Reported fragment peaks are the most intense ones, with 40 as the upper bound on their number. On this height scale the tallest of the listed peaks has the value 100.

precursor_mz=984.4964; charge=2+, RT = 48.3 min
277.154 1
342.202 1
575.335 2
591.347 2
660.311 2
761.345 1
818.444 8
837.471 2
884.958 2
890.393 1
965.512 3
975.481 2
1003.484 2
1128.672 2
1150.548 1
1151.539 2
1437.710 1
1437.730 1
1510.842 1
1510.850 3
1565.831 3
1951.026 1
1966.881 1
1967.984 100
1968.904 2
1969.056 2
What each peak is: y7 818.44, y8 965.51, y12 1437.73, y13 1565.83, b6 660.31, b7 761.35, b8 890.39, b9 1003.48, b10 1150.55, prec-H2O++ 975.48, prec 1967.98
Call: AEMAKETELFPELNFAK
Estimated probability: 0.90
Modifications: none | Calculated monoisotopic mass: 1966.9710 Da | Mass error: +3.7 ppm | Matched intensity: 83% | Cleavages seen: 7 of 16 | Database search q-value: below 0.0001 | Neutral mass: 1966.978 Da | Order not fixed by the main ion series: A1-A4, P11-K17

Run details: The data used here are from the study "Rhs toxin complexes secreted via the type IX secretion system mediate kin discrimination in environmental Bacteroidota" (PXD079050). The sample was obtained from Chryseobacterium nematophagum. Conditions of this sample: material: culture supernatant (secreted proteins); time: overnight culture; extract: TCA precipitation. Peptides were generated by digestion with trypsin. Mass spectrometer used: timsTOF HT.